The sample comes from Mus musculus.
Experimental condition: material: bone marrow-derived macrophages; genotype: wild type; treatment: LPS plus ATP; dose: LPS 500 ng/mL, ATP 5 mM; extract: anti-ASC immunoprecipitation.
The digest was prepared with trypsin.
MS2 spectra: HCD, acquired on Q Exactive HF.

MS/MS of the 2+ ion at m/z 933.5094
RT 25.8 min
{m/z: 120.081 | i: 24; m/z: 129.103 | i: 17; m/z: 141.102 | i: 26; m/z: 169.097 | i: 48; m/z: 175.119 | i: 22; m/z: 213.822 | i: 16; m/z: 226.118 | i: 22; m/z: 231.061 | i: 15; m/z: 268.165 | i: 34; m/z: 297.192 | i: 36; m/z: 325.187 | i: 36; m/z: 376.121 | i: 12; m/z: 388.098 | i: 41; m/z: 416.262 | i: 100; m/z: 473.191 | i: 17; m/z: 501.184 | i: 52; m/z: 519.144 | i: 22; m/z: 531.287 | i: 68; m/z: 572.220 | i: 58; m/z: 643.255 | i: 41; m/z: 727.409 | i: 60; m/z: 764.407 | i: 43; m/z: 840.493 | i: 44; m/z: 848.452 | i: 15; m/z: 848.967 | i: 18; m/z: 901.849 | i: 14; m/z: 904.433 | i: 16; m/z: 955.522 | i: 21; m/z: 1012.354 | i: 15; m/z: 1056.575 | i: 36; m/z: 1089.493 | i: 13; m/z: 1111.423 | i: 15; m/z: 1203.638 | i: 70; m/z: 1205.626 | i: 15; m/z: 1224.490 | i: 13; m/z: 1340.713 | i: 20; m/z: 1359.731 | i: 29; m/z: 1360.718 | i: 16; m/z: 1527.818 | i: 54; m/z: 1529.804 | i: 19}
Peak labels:
120.081: imm(F)
175.119: y1
226.118: internal PAG
268.165: b3
325.187: internal PAGV
727.409: y6
764.407: y14^2+
840.493: y7
848.452: y16^2+
955.522: y8
1056.575: y9
1203.638: y10
1359.731: y12
1527.818: y14
Putative peptide: VAPAPAGVFTDIPIS[Formyl]NIR, probability 85%; alternatively other, probability 15%
Modified residues: formylation on S15; Share of listed intensity explained: 41%; Bond coverage: 10 of 17; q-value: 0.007; Species: Mus musculus; Observed mass: 1865.004 Da; Order not shown by the fragments: V1-A2, P5-A6, G7-V8, P13-I17